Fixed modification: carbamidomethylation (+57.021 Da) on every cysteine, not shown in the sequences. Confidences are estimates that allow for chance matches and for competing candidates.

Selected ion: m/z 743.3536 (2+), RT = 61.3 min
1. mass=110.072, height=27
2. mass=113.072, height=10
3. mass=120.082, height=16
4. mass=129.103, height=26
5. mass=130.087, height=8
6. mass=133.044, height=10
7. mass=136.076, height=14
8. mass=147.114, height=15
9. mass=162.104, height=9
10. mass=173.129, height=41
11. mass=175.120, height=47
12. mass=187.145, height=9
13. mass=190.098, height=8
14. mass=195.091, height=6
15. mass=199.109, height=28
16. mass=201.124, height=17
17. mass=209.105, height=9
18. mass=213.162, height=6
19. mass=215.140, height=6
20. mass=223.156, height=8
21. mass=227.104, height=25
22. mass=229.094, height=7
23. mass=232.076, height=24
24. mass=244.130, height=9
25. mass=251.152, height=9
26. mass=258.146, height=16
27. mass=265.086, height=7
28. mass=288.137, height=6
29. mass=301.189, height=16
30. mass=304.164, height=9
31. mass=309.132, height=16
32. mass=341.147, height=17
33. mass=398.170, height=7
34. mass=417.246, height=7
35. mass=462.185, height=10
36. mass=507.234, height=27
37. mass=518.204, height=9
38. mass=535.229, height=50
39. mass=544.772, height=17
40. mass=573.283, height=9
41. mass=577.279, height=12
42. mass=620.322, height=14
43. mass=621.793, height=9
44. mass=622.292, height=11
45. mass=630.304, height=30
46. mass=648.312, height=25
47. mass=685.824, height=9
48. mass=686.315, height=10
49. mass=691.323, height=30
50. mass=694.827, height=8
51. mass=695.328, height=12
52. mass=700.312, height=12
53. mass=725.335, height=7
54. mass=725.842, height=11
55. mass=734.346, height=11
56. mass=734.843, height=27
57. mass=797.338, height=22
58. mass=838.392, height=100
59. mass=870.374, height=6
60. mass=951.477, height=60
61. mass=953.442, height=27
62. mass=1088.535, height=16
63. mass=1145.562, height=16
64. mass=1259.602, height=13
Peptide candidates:
* PENGHIFNCIQ(deam)R [very strong]
Calculated monoisotopic mass: 1484.6830 Da | Bond coverage: 11 of 11 | Protein match: Glutathione S-transferase 3, mitochondrial (MGST3, O14880) | Taxon: Homo sapiens | Order taken from the database: none
What each peak is: y1 (175.120), y2 (304.164), y3 (417.246), y4 (577.279), y5 (691.323), y6 (838.392), y7 (951.477), y8 (1088.535), y8^2 (544.772), y9 (1145.562), y9^2 (573.283), y10 (1259.602), y10^2 (630.304), y11^2 (694.827), b2 (227.104), b3 (341.147), b4 (398.170), b5 (535.229), b6 (648.312), y10-NH3^2 (621.793), y11-H2O^2 (685.824), y11-NH3^2 (686.315), b5-NH3 (518.204), a2 (199.109), a5 (507.234), a6 (620.322), precursor-H2O^2 (734.346), precursor-NH3^2 (734.843), internal HI-CO (223.156), internal HI (251.152), internal NGH (309.132), imm. H (110.072), imm. F (120.082), imm. C(cam) (133.044), y10-NH3^2 iso1 (622.292), y11^2 iso1 (695.328)

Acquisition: The biological source of the sample is Homo sapiens. The sample: method: Q Exactive, LC-MS/MS. Fragmentation mode: HCD.